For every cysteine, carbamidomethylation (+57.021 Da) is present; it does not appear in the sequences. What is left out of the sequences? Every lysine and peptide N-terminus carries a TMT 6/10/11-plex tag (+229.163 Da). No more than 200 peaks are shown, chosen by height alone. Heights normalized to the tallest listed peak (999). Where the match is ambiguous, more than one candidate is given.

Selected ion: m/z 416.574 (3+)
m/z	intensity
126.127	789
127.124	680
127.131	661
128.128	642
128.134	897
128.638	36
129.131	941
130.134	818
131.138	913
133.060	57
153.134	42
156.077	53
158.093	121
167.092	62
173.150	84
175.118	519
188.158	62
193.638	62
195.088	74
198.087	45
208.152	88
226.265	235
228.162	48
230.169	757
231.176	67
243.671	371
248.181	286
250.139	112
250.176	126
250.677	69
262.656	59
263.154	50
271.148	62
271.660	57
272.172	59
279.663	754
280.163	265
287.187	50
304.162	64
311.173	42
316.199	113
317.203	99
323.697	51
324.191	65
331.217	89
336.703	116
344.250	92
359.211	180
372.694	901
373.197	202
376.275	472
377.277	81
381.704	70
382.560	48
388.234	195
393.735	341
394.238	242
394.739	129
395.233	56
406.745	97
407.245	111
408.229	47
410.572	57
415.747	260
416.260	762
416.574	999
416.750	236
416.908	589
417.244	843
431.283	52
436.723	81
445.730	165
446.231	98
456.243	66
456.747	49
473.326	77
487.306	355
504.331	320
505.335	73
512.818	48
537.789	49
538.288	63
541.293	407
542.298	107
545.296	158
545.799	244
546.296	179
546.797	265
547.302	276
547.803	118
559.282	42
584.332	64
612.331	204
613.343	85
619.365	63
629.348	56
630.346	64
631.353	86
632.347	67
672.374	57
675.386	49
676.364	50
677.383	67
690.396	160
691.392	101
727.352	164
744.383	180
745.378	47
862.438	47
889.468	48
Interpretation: RGDADQK
Confidence: 98%
Molecular formula: C46[13C]8H92N14[15N]2O17
Calculated mass: 1246.7035 Da
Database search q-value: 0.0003
Source protein: Mis18-binding protein 1 (MIS18BP1, Q6P0N0)
Protein positions: 950-956
Organism: Homo sapiens
Neutral mass: 1246.700 Da
Residues whose order the peaks leave open: G2-D3
What each peak is: 126.127 = tag reporter; 127.124 = tag reporter; 127.131 = tag reporter; 128.128 = tag reporter; 128.134 = tag reporter; 129.131 = tag reporter; 130.134 = tag reporter; 131.138 = tag reporter; 193.638 = b1 2+; 230.169 = cleaved tag; 271.148 = b3-NH3 2+; 279.663 = b3 2+; 280.163 = b3 2+ isotope; 372.694 = b5 2+; 373.197 = b5 2+ isotope; 376.275 = y1; 377.277 = y1 isotope; 410.572 = parent-H2O 3+; 416.574 = parent 3+; 416.908 = parent 3+ isotope; 417.244 = parent 3+ 2nd isotope; 436.723 = b6 2+; 487.306 = y2-NH3; 504.331 = y2; 505.335 = y2 isotope; 541.293 = b3-NH3; 542.298 = b3-NH3 isotope; 612.331 = b4-NH3; 619.365 = y3; 629.348 = b4; 672.374 = y4-H2O; 690.396 = y4; 727.352 = b5-NH3; 744.383 = b5; 862.438 = y6

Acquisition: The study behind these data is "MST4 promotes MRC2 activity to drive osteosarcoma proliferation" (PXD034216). Derived from Homo sapiens. Recorded for this sample: strain: SaOS-2; material: osteosarcoma cells; tmt mix: MST4 overexpression and empty vector control, three replicates each. Digested with trypsin. Fragmentation: HCD; instrument: Orbitrap Fusion.